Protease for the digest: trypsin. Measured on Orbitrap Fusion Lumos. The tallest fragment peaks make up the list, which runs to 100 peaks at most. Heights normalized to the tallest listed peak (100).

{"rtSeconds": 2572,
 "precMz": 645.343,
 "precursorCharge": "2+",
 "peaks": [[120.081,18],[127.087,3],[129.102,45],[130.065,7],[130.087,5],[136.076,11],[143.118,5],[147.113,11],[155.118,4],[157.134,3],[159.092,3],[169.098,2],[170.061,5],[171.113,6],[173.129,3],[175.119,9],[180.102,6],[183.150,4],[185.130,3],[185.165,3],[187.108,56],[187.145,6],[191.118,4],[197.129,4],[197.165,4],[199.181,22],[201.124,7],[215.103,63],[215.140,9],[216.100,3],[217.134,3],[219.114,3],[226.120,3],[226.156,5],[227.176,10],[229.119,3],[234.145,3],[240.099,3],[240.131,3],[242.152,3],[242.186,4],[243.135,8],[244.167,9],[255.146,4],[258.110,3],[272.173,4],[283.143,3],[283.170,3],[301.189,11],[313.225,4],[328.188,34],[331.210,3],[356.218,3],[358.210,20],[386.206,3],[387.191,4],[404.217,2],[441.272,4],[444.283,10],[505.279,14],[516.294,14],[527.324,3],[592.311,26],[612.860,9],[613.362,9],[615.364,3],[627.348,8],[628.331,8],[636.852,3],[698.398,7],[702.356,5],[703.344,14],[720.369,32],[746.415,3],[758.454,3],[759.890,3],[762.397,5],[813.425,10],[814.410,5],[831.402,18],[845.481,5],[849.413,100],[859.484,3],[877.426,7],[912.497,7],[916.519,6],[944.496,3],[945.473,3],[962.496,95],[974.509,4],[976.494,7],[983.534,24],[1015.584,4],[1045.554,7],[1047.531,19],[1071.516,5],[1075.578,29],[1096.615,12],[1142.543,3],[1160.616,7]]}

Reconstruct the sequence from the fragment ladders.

Converting the precursor at m/z 645.343 (2+) to neutral mass gives 1288.671 Da.

Take water plus a proton (19.018) as the start and read the y series from the C-terminus:
y1 147.113: +128.095 = K
y2 244.167: +97.054 = P
y3 301.189: +57.022 = G
y4 358.210: +57.021 = G
y5 505.279: +147.069 = F
y6 592.311: +87.032 = S
y7 720.369: +128.058 = Q
y8 849.413: +129.044 = E
y9 962.496: +113.083 = L/I
y10 1075.578: +113.082 = L/I
From the last y ion to the intact peptide (MH+): 214.10 = a gap, perhaps D + V

b ions, from the N-terminus, starting at a proton (1.007):
b2 215.103: +214.096 = a gap, perhaps D + V
b3 328.188: +113.085 = L/I
b4 441.272: +113.084 = L/I

Putting the steps together: <gap 214.096>LLEQSFGGPK. This is not a full sequence. L is written for L/I.

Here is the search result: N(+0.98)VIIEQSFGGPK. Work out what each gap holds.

214.096: N(+0.98)V, 214.095 by calculation
Calculated mass 1288.666 Da; observed 1288.671 Da.

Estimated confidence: confident, 98%
Peaks accounted for: 147.113: y1; 244.167: y2; 301.189: y3; 358.210: y4; 505.279: y5; 592.311: y6; 720.369: y7; 849.413: y8; 962.496: y9; 1075.578: y10; 215.103: b2; 328.188: b3; 441.272: b4; 129.102: y1-H2O; 130.087: y1-NH3; 226.156: y2-H2O; 702.356: y7-H2O; 703.344: y7-NH3; 831.402: y8-H2O; 945.473: y9-NH3; 187.108: a2; 199.181: internal-II-CO; 215.140: internal-IE-CO; 216.100: internal-QS; 227.176: internal-II; 240.099: internal-EQ-H2O; 243.135: internal-IE; 258.110: internal-EQ; 356.218: internal-IIE; 120.081: immonium F